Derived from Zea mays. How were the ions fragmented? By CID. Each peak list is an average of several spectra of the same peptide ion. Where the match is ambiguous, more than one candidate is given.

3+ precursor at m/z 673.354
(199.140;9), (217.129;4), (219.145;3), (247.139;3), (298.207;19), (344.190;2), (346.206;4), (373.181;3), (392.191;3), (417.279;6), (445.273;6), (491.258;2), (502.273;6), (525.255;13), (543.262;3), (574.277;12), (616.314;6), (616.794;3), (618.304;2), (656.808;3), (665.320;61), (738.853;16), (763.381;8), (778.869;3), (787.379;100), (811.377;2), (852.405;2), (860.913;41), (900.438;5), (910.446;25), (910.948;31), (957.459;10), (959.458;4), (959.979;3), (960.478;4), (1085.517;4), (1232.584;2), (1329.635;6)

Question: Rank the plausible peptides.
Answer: VVVFPFPFQGHFNPVMR
Conf.: near certain

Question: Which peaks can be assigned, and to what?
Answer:
- y13²⁺, 787.379
- y11²⁺, 665.320
- y14²⁺, 860.913
- y15²⁺+i, 910.948
- y15²⁺, 910.446
- b3, 298.207
- y12²⁺, 738.853
- y14³⁺, 574.277
- y8, 957.459
- b2, 199.140
- y6, 763.381
- y5, 616.314
- b4, 445.273
- y4, 502.273
- y11, 1329.635
- a4, 417.279
- y7, 900.438
- y16²⁺+i, 960.478
- y9, 1085.517
- internal VVF, 346.206
- y10²⁺, 616.794
- internal VF-CO, 219.145
- internal VF, 247.139
- y16²⁺, 959.979
- y13-NH3²⁺, 778.869
- y11-NH3²⁺, 656.808
- y9²⁺, 543.262
- internal FPF, 392.191
- internal PFQ, 373.181
- internal VFP, 344.190
- y14-NH3²⁺, 852.405
- y10, 1232.584
- internal VFPF, 491.258